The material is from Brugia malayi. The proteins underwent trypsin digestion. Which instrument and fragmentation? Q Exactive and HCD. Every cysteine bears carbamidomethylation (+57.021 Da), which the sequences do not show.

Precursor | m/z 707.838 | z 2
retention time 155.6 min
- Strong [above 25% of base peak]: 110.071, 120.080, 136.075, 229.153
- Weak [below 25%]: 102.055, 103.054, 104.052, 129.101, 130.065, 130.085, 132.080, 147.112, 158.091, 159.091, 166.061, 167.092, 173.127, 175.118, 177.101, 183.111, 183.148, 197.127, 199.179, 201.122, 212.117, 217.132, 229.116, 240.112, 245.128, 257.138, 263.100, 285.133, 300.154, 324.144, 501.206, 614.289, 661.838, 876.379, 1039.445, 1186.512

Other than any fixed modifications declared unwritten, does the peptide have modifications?
No modification to report.

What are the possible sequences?
HFTDLFDYFPL
Probability: 99%
Competing matches: -

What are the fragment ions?
229.153 [y(2) +PL], 285.133 [b(2) +HF], 501.206 [b(4) +TD], 614.289 [b(5) +L], 876.379 [b(7) +FD], 1039.445 [b(8) +Y], 1186.512 [b(9) +F], 257.138 [a(2)], 201.122 [internal-DL-CO], 217.132 [internal-FP-CO], 229.116 [internal-DL], 245.128 [internal-FP], 263.100 [internal-FD], 110.071 [immonium H], 120.080 [immonium F], 136.075 [immonium Y]

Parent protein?
Serine/threonine-protein phosphatase (bma-let-92.2, A0A0H5SJL1), residues 159 to 169.

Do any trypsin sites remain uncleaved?
No site was missed.

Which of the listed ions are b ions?
b2, b4, b5, b7, b8 and b9.